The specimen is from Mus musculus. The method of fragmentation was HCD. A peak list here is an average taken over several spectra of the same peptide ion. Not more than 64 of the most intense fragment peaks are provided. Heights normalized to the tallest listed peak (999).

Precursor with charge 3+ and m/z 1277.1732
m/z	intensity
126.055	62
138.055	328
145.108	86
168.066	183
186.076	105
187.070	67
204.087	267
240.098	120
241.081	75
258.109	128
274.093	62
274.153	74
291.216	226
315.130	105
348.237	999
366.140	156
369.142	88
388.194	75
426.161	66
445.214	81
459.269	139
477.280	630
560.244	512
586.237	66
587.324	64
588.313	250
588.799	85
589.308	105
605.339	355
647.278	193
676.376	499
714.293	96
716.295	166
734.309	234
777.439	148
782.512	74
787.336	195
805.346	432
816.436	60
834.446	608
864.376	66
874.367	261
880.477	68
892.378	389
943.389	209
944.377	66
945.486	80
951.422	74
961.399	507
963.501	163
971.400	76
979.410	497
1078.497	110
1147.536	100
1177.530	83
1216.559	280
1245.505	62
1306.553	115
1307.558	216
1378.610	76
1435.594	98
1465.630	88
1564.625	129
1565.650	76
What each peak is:
291.216 → y1 +K(itraq4)
348.237 → y2 +G
477.280 → y3 +E
605.339 → y4 +Q
676.376 → y5 +A
834.446 → y7 +GT
1245.505 → y10 +S(ph)DE
274.153 → b1 +(itraq4)-E
388.194 → b3 +GG
445.214 → b4 +G
560.244 → b5 +D
647.278 → b6 +S
734.309 → b7 +S
805.346 → b8 +A
892.378 → b9 +S
979.410 → b10 +S
1306.553 → b13 +PTE
1435.594 → b14 +E
1564.625 → b15 +E
459.269 → y3-H2O
587.324 → y4-H2O
588.313 → y4-NH3
816.436 → y7-H2O
945.486 → y8-H2O
1147.536 → y10-H3PO4
1307.558 → y11-H3PO4
1378.610 → y12-H3PO4
1465.630 → y13-H3PO4
716.295 → b7-H2O
787.336 → b8-H2O
874.367 → b9-H2O
961.399 → b10-H2O
864.376 → a9
951.422 → a10
187.070 → int(GE)
240.098 → int(EQ-H2O)
258.109 → int(EQ)
315.130 → int(EQG)
586.237 → int(PTEEE)
714.293 → int(PTEEEQ)
145.108 → intact tag
589.308 → y4-NH3 isotope
1565.650 → b15 isotope
Sequence: (itraq4)-EGGGDSSASSPTEEEQEQGEMSAC(cam)S(ph)DEGTAQEGK(itraq4) [very high, 99%]
Modified residues: an iTRAQ 4-plex tag on the N-terminus, carbamidomethylation on C24, phosphorylation on S25 and an iTRAQ 4-plex tag on K34; Calculated monoisotopic mass: 3828.4979 Da; Explained intensity: 77%; Bond coverage: 19 of 33; From protein: MARCKS-related protein (Marcksl1, P28667); Position in protein: 111-144